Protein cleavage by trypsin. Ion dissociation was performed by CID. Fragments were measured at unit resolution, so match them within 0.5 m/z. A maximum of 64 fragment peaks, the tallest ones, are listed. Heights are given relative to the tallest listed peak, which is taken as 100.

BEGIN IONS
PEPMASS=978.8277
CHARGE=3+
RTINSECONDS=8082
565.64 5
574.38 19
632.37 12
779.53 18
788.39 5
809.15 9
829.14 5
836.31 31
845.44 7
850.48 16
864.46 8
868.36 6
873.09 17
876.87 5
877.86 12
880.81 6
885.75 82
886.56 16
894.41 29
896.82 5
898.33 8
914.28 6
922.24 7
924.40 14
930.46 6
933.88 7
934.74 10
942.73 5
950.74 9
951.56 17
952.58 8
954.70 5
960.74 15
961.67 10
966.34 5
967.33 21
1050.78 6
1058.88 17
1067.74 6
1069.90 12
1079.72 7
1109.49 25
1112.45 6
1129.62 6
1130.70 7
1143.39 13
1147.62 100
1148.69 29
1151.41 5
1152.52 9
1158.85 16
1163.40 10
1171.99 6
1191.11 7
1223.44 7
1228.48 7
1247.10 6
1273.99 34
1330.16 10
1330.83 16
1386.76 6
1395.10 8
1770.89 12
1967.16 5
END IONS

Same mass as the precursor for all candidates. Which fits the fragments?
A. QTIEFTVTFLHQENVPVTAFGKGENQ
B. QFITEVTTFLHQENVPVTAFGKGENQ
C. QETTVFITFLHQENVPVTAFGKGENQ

QFITEVTTFLHQENVPVTAFGKGENQ (B). Matched b and y fragment ions: 19 for A, 23 for B and 18 for C.

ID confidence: 99%
Fragment matches: y6 at 632.37 | y8 at 850.48 | y9 at 951.56 | y11 at 1147.62 | y11^2 at 574.38 | y16^2 at 877.86 | y17^2 at 934.74 | y19^2 at 1058.88 | y20^2 at 1109.49 | y21^2 at 1158.85 | y22^2 at 1223.44 | y23^2 at 1273.99 | y24^2 at 1330.16 | b9 at 1067.74 | b15^2 at 894.41 | b20^2 at 1152.52 | y11-H2O at 1129.62 | y11-NH3 at 1130.70 | b15-NH3 at 1770.89 | b15-H2O^2 at 885.75 | b19-H2O^2 at 1069.90 | b20-H2O^2 at 1143.39 | y7 or b13-NH3^2 at 779.53 | b14-H2O^2 or b14-NH3^2 at 836.31 | y9 iso1 at 952.58 | y11 iso1 at 1148.69